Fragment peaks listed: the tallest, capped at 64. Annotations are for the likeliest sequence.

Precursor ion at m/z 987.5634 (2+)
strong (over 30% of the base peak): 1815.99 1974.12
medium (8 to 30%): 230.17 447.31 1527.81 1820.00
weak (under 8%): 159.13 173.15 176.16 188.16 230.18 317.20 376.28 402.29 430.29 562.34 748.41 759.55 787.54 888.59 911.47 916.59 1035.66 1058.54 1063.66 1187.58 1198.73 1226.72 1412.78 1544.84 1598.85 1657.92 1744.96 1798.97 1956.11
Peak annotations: {"y1 +K[TMT6plex]": 376.28, "y2 +A": 447.31, "y3 +D": 562.34, "y5 +GE": 748.41, "y6 +Y": 911.47, "y7 +F": 1058.54, "y8 +E": 1187.58, "y9 +K[TMT6plex]": 1544.84, "y10 +L": 1657.92, "b1 +[TMT6plex]-S": 317.20, "b2 +L": 430.29, "b3 +K[TMT6plex]": 787.54, "b4 +E": 916.59, "b5 +F": 1063.66, "b6 +Y": 1226.72, "b8 +GE": 1412.78, "b9 +D": 1527.81, "b10 +A": 1598.85, "a2": 402.29, "a3": 759.55, "a4": 888.59, "a5": 1035.66, "a6": 1198.73, "precursor": 1974.12, "cleaved tag": 230.17}
Likeliest peptide: [TMT6plex]-SLK[TMT6plex]EFYGEDAK[TMT6plex] - firm
Formula: C82[13C]12H147N16[15N]3O26
Calculated mass: 1973.1078 Da
Precursor error: +2.2 ppm
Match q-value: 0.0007
From protein: Aldehyde dehydrogenase, dimeric NADP-preferring (ALDH3A1, P30838)
Order not fixed by the main ion series: G7-E8

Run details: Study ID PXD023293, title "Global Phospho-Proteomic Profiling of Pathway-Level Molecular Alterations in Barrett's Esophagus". Sample: Homo sapiens. Conditions of this sample: material: esophageal biopsy; multiplexed: Barrett's esophagus, paired adjacent normal and non-Barrett's control biopsies. The protein sample was treated with trypsin for digestion. Tandem mass spectra were obtained on Q Exactive HF-X. The peak lists were processed by MaxQuant, which moves fragments of known charge to their 1+ m/z.